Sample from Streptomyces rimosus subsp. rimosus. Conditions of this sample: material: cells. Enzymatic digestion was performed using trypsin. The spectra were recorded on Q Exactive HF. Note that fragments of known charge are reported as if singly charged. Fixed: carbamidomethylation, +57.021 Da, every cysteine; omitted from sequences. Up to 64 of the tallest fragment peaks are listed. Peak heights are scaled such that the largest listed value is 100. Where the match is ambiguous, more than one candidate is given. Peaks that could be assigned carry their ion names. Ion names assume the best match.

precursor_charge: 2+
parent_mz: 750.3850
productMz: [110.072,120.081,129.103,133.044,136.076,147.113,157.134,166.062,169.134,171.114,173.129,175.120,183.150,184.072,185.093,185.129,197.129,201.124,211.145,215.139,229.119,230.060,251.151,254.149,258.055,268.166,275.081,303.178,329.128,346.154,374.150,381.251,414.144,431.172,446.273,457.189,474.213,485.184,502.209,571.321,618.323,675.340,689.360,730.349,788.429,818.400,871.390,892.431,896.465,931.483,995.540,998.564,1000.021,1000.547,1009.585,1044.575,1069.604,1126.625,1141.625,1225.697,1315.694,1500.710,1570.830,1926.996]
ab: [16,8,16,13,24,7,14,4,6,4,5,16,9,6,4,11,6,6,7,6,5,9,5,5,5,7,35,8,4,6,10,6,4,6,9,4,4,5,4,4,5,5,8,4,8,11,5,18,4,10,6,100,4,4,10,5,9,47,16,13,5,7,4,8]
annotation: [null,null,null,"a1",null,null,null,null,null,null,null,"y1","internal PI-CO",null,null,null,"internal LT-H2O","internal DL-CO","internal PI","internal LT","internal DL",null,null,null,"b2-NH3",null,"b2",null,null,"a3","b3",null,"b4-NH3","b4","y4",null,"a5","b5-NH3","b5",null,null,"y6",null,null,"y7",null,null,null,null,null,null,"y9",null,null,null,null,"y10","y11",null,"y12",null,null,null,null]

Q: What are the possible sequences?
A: CNVGAPIINDLTGR
ID confidence: secure, 99%

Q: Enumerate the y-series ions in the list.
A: y1, y4, y6, y7, y9, y10, y11 and y12.

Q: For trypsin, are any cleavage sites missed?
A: None were missed.

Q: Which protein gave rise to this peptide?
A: Oxidoreductase (SRIMR7_21895, A0ABY3Z8M3), residues 142 to 155.

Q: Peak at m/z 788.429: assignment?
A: Peak at m/z 788.429, assigned y7: the last 7 residues (INDLTGR), charge 1+.